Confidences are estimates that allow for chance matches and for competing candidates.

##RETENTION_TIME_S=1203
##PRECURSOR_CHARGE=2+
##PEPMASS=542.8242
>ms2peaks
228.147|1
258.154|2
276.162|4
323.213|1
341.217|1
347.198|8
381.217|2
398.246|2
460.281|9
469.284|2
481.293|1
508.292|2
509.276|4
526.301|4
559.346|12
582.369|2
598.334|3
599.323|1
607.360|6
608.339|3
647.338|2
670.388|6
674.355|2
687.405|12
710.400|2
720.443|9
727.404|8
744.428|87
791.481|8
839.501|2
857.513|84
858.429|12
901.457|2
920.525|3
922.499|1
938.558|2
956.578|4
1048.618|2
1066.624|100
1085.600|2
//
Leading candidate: QVIGQVLAEK [very strong]
PTMs: none | Formula: C48H85N13O15 | Calculated monoisotopic mass: 1083.6288 Da | Share of listed intensity explained: 66% | Bond coverage: 7 of 9 | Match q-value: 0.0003 | Organism: Phytophthora nicotianae | Observed mass: 1083.634 Da | Stretches of unproven order: A8-K10
Interpreted peaks:
347.198	y3
460.281	y4
559.346	y5
687.405	y6
744.428	y7
857.513	y8
956.578	y9
341.217	b3
398.246	b4
526.301	b5
670.388	y6-NH3
727.404	y7-NH3
839.501	y8-H2O
938.558	y9-H2O
323.213	b3-H2O
381.217	b4-NH3
508.292	b5-H2O
509.276	b5-NH3
607.360	b6-H2O
608.339	b6-NH3
720.443	b7-H2O
791.481	b8-H2O
920.525	b9-H2O

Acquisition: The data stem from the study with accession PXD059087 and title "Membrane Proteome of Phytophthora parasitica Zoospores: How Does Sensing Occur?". Sample origin: Phytophthora nicotianae. Sample details: material: zoospore flagella membrane fraction; time: zoospore stage; medium: V8 liquid medium, then 2% water agar for 7 days, zoospores released in water; extract: membrane-enriched (Mem-PER), SDS-PAGE gel band in-gel tryptic digest. The protein sample was treated with trypsin for digestion. For these measurements the instrument was timsTOF Pro.